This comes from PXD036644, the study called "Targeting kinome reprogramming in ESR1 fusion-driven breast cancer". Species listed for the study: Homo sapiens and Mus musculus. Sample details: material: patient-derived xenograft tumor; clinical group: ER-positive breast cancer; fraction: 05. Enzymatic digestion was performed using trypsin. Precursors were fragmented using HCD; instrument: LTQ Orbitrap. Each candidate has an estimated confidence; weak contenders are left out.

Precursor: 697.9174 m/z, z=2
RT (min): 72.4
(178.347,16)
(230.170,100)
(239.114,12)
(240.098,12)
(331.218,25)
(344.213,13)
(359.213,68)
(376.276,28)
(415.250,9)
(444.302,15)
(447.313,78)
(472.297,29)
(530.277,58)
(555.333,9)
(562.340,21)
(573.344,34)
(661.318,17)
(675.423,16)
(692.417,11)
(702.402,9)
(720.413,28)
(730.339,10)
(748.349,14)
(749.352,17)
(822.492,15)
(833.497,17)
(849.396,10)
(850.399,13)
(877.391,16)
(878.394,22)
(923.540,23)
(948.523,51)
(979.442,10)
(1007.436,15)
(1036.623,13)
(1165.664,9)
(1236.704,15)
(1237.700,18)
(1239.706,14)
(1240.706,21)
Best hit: (tmt)-EITFLDAK(tmt)
Posterior probability: 99%
Other possibilities: nothing close
PTMs: a TMT 6/10/11-plex tag on the N-terminus and a TMT 6/10/11-plex tag on K8; Calculated mass: 1393.8223 Da; Precursor error: -1.4 ppm; Explained intensity: 63%; Bond coverage: 7 of 7; Protein match: Inverted formin-2 (INF2, Q27J81); Protein's organism: Homo sapiens; Observed mass: 1393.820 Da
Matched peaks:
| m/z | ion |
|---|---|
| 376.276 | y1 +K(tmt) |
| 447.313 | y2 +A |
| 562.340 | y3 +D |
| 675.423 | y4 +L |
| 822.492 | y5 +F |
| 923.540 | y6 +T |
| 1036.623 | y7 +I |
| 359.213 | b1 +(tmt)-E |
| 472.297 | b2 +I |
| 573.344 | b3 +T |
| 720.413 | b4 +F |
| 833.497 | b5 +L |
| 948.523 | b6 +D |
| 555.333 | b3-H2O |
| 702.402 | b4-H2O |
| 331.218 | a1 |
| 444.302 | a2 |
| 692.417 | a4 |
| 230.170 | cleaved tag |